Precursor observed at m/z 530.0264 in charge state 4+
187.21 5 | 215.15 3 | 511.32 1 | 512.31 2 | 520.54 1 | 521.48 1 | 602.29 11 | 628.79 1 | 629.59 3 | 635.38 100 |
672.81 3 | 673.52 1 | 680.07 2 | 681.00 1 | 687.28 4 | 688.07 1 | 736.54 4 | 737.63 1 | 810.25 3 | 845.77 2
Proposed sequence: TLVNAFLDDM(ox)HRPALPYK - 99%
PTMs: oxidation on M10
Molecular formula: C96H149N25O27S
Explained intensity: 88%
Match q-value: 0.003
Measured neutral mass: 2116.076 Da
Fragment ions:
187.21 5 a2 | 215.15 3 b2 | 511.32 1 none | 512.31 2 none | 520.54 1 none | 521.48 1 none | 602.29 11 y15+++ | 628.79 1 none | 629.59 3 none | 635.38 100 y16+++ |
672.81 3 y17+++ | 673.52 1 none | 680.07 2 y11++ | 681.00 1 none | 687.28 4 none | 688.07 1 none | 736.54 4 y12++ | 737.63 1 none | 810.25 3 y13++ | 845.77 2 y14++

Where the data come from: The study's record names Bathymodiolus thermophilus and Bathymodiolus azoricus. Sample details: material: gill tissue. The protein sample was treated with trypsin for digestion. Expect fragment mass errors of up to 0.5 m/z.